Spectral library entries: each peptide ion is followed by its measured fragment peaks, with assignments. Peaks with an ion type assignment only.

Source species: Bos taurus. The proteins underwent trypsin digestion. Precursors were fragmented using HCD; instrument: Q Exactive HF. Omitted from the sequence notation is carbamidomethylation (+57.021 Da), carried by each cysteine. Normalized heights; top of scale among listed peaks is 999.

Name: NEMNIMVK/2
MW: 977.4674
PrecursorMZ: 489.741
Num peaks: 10
147.113 999 y1
216.098 565 a2
226.082 363 b2-18
244.093 285 b2
246.181 274 y2
375.136 151 b3
377.221 359 y3
604.354 421 y5
735.392 447 y6
864.435 180 y7
Chance of being right: 99%

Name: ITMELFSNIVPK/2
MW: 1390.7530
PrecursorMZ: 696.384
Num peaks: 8
147.113 655 y1
187.144 552 a2
197.128 330 b2-18
215.139 484 b2
244.165 999 y2
343.234 261 y3
804.458 218 y7
1046.589 216 y9
Chance of being right: 99%